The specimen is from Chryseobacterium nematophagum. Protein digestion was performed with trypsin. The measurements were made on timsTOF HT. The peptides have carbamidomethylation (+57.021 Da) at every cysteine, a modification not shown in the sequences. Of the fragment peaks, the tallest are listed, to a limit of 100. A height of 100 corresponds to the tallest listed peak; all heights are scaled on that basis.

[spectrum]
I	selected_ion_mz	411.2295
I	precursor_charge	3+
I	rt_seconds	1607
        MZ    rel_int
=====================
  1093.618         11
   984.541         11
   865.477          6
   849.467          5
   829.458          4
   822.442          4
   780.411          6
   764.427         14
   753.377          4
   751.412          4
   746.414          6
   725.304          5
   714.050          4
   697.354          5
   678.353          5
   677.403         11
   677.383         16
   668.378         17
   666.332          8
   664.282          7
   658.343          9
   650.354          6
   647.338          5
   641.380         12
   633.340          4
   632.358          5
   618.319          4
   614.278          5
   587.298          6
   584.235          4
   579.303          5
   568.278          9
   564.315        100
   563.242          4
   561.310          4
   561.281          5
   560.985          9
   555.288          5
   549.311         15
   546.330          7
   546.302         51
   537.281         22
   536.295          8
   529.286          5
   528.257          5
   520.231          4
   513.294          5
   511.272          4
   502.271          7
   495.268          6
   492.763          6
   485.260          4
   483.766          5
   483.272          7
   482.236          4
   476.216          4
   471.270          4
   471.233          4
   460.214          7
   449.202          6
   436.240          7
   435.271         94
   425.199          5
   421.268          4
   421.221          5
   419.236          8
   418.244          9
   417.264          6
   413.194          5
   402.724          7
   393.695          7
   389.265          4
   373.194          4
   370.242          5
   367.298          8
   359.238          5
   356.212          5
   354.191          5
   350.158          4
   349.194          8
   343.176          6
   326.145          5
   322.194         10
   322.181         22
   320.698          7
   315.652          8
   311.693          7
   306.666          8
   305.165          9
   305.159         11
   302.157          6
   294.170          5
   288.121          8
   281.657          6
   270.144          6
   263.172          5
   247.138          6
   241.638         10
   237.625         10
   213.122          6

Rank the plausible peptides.
TKHTSLELFR - 0.99

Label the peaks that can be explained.
y2: 322.19
y3: 435.27
y4: 564.32
y5: 677.40
y6: 764.43
y7: 865.48
b5: 555.29
b6: 668.38
b9²⁺: 529.29
y2-NH3: 305.16
y3-NH3: 418.24
y4-H2O: 546.30
y6-H2O: 746.41
y8-H2O: 984.54
y8-H2O²⁺: 492.76
b2-NH3: 213.12
b3-H2O: 349.19
b5-H2O: 537.28
b6-H2O: 650.35
internal HTS: 326.15

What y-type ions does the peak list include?
y2, y3, y4, y5, y6 and y7.